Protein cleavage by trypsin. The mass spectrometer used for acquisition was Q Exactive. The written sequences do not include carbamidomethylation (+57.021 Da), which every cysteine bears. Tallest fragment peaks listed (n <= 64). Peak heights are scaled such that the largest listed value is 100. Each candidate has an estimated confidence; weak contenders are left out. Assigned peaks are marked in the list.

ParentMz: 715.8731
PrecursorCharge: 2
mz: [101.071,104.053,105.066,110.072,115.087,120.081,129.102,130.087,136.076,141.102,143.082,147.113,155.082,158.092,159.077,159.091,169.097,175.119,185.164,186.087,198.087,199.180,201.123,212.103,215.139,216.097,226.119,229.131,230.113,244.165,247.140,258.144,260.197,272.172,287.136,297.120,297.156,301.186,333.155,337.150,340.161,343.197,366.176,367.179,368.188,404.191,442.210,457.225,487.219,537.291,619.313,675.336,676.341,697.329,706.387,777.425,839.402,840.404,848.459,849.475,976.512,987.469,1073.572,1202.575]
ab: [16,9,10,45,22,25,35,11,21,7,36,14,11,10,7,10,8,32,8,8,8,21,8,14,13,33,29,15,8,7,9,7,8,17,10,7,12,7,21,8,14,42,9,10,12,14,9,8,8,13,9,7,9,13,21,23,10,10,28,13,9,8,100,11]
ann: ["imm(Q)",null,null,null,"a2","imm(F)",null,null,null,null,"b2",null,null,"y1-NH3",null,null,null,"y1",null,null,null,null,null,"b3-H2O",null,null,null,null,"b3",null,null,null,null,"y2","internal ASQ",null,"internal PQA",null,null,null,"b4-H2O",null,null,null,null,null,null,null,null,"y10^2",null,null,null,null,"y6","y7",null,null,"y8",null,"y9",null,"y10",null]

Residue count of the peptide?
It has 14 residues.

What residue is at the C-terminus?
Arginine, i.e. R.

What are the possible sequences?
AASQPQAASFSLPR
Reliability: 0.99